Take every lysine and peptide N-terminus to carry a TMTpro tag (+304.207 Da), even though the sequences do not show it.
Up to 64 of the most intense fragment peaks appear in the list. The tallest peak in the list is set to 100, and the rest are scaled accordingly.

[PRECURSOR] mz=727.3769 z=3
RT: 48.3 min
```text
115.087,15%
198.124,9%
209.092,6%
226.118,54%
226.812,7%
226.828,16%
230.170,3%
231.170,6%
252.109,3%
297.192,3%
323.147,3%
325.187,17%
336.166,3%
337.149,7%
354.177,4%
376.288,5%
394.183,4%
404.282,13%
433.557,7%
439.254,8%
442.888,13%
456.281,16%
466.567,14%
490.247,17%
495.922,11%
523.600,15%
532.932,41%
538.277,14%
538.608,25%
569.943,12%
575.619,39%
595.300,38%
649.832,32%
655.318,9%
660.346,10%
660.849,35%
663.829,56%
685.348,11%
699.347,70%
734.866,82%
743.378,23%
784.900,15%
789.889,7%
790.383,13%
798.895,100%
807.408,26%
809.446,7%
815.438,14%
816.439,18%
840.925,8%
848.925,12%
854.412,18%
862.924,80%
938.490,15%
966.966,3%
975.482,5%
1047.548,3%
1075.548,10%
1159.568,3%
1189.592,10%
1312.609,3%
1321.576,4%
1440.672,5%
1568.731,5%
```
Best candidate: VYAGNEHNHAAQQPQVL 0.99
Chemical formula: C89[13C]7H147N27[15N]2O29
Calculated monoisotopic mass: 2179.1095 Da
Precursor error: -0.3 ppm
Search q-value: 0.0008
Peptide ends: one end was not made by the enzyme
Labelled peaks: [(231.170, "y2"), (456.281, "y4"), (404.282, "b1"), (809.446, "b5"), (938.490, "b6"), (1075.548, "b7"), (538.277, "b7++"), (1189.592, "b8"), (595.300, "b8++"), (663.829, "b9++"), (699.347, "b10++"), (734.866, "b11++"), (798.895, "b12++"), (862.924, "b13++"), (975.482, "b15++"), (439.254, "y4-NH3"), (655.318, "b9-NH3++"), (789.889, "b12-H2O++"), (790.383, "b12-NH3++"), (854.412, "b13-NH3++"), (966.966, "b15-NH3++"), (376.288, "a1"), (1047.548, "a7"), (198.124, "internal QP-CO"), (226.118, "internal QP"), (252.109, "internal HN"), (323.147, "internal NHA"), (325.187, "internal PQV"), (354.177, "internal QQP"), (394.183, "internal NHAA")]

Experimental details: The peptides come from proteins digested with trypsin. For these measurements the instrument was Orbitrap Fusion Lumos.